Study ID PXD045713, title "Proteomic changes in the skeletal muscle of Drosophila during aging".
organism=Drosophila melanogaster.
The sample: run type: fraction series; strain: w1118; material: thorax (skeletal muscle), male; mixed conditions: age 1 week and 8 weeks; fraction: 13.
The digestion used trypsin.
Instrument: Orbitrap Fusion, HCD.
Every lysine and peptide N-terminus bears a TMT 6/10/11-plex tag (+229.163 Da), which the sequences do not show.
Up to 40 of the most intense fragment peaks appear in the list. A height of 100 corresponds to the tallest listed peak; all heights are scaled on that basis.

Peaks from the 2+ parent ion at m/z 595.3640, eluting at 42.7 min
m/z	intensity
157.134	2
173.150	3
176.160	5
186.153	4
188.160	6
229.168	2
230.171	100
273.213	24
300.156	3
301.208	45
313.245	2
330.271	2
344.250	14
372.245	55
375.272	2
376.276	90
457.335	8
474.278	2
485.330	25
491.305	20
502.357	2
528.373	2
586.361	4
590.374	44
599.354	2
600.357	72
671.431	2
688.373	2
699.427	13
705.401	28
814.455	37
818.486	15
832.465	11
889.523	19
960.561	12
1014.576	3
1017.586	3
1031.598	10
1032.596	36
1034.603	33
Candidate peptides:
* AAIDVDK 0.99
Theoretical neutral mass: 1188.7120 Da | Bond coverage: 6 of 6 | Protein match: Muscle LIM protein Mlp84B (Mlp84B, Q24400) | Residues: 207-213 | Order not shown by the fragments: none
Fragment matches: {"intact tag": 230.171, "a1": 273.213, "int(AID)": 300.156, "b1": 301.208, "a2": 344.250, "b2": 372.245, "y1": 376.276, "a3": 457.335, "y2-NH3": 474.278, "b3": 485.330, "y2": 491.305, "precursor-H2O 2+": 586.361, "y3": 590.374, "b4": 600.357, "a5": 671.431, "y4-NH3": 688.373, "b5": 699.427, "y4": 705.401, "b6": 814.455, "y5": 818.486, "y6": 889.523}